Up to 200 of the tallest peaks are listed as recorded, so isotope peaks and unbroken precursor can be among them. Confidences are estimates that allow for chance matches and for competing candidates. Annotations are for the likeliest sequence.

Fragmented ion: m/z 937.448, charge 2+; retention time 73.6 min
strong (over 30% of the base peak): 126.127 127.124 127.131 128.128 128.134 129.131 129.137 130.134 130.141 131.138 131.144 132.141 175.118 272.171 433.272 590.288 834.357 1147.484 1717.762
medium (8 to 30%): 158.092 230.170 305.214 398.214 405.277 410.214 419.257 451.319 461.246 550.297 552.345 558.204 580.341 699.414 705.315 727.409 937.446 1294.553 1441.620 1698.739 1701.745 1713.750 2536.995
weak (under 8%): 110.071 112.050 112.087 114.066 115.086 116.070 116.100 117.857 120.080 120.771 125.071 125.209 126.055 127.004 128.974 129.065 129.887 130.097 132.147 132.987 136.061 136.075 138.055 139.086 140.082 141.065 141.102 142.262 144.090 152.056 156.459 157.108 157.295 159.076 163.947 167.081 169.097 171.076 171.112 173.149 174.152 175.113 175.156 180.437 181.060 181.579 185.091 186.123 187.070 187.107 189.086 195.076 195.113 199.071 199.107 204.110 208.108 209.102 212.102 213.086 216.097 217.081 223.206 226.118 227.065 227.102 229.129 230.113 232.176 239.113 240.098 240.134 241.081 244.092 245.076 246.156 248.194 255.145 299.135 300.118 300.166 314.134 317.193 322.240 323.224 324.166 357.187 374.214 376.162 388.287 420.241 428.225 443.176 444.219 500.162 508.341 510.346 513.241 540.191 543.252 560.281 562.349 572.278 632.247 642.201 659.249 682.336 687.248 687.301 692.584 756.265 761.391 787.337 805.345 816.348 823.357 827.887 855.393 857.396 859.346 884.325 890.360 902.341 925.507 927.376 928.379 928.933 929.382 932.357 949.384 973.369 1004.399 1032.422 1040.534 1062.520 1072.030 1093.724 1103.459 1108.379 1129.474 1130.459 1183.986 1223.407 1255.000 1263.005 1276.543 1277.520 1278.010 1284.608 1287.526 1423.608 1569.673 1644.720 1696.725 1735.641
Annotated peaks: immonium R-NH3 (112.087) | immonium F (120.080) | reporter (126.127) | reporter (127.124) | reporter (127.131) | reporter (128.128) | reporter (128.134) | GA internal (129.065) | reporter (129.131) | reporter (129.137) | reporter (130.134) | reporter (130.141) | reporter (131.138) | reporter (131.144) | reporter (132.141) | reporter (132.147) | y1-H2O (157.108) | y1-NH3 (158.092) | PT-CO internal (171.112) | y1 (175.118) | TD-CO internal (189.086) | TD-H2O internal (199.071) | PT internal (199.107) | SGA internal (216.097) | TD internal (217.081) | DE-H2O internal (227.065) | y2-NH3 (229.129) | DE internal (245.076) | y2 (246.156) | y3-NH3 (300.166) | whole tag (305.214) | PTD internal (314.134) | y3 (317.193) | y4-NH3 (357.187) | y4 (374.214) | a1 (405.277) | b1 (433.272) | PTDE internal (443.176) | y5-NH3 (444.219) | y5 (461.246) | a2 (552.345) | PTDED internal (558.204) | y6-H2O (572.278) | b2 (580.341) | y6 (590.288) | PTDEDE internal (687.248) | y7-H2O (687.301) | a3 (699.414) | y7 (705.315) | b3 (727.409) | y8-H2O (816.348) | y8 (834.357) | b5 (925.507) | p-NH3^2 (928.933) | y9-NH3 (932.357) | p^2 (937.446) | y9 (949.384) | y10-H2O (1032.422) | b6 (1040.534) | y11-H2O (1129.474) | y11-NH3 (1130.459) | y11 (1147.484) | y12-H2O (1276.543) | y12-NH3 (1277.520) | b8 (1284.608) | y12 (1294.553) | y13-H2O (1423.608) | y13 (1441.620)
Best hit: (tmtpro)-QFFPTDEDESGAAR (almost certain, 99%)
Modified residues: a TMTpro tag on the N-terminus
Calculated monoisotopic mass: 1872.8815 Da
Share of listed intensity explained: 72%
Bonds covered: 12 of 13
Source protein: Prolyl 4-hydroxylase subunit alpha-2 (P4ha2, Q60716)
Position in protein: 123-136
Taxon: Mus musculus
Neutral mass: 1872.881 Da

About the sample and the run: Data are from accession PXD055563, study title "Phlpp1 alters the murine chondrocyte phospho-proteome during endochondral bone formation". organism=Mus musculus. Sample details: material: chondrocytes; extract: phosphopeptide enriched (Fe-NTA); fraction: 08. Protease used: trypsin. Acquisition was done on Orbitrap Fusion Lumos.